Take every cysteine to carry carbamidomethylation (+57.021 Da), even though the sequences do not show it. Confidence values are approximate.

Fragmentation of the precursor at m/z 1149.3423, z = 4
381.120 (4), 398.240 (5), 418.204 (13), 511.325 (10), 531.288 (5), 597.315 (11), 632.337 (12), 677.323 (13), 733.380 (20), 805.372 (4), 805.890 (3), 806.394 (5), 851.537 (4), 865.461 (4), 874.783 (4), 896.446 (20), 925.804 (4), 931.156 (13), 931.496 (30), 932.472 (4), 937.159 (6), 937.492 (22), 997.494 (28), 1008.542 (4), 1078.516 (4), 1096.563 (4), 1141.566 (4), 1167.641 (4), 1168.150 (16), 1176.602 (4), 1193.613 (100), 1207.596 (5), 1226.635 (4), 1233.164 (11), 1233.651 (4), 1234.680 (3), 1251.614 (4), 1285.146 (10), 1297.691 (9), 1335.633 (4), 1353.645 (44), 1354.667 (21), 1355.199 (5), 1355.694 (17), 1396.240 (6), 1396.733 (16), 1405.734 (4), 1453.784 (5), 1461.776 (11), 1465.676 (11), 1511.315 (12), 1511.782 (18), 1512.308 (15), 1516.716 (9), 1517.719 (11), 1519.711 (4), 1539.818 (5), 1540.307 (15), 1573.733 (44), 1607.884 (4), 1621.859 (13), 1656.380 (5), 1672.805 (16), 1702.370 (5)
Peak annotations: 381.120: internal GYC, 398.240: b4, 418.204: y3, 511.325: b5, 531.288: y4, 597.315: y10²⁺, 632.337: y5, 677.323: y11²⁺, 733.380: y6, 851.537: b8, 865.461: b23³⁺, 896.446: y7, 937.159: b25³⁺, 997.494: y8, 1096.563: y9, 1167.641: b21²⁺, 1176.602: y10-NH3, 1193.613: y10, 1233.164: b22²⁺, 1233.651: b33³⁺, 1297.691: b23²⁺, 1335.633: y11-H2O, 1353.645: y11, 1396.240: b25-H2O²⁺, 1396.733: b25-NH3²⁺, 1461.776: b26²⁺, 1511.315: b27²⁺, 1516.716: y12, 1517.719: y12+i, 1539.818: b28²⁺, 1540.307: b28²⁺+i, 1573.733: y13, 1672.805: y14
Leading candidate: GILNLVQISPRTKHENSVFTVMENTLVGYCPVTYTTLNER (prob. 90%)
Chemical formula: C202H325N55O63S2
Calculated mass: 4593.3360 Da
Error: +0.9 ppm
Explained intensity: 64%
Protein's organism: Nematostella vectensis
Measured neutral mass: 4593.340 Da
Residues whose order the peaks leave open: G1-N4, V6-I8, S9-V21, N24-T25, N38-R40

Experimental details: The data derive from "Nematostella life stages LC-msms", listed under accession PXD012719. The sample is from Nematostella vectensis. Proteolysis: trypsin. The instrument was Q Exactive, and the fragmentation method was HCD.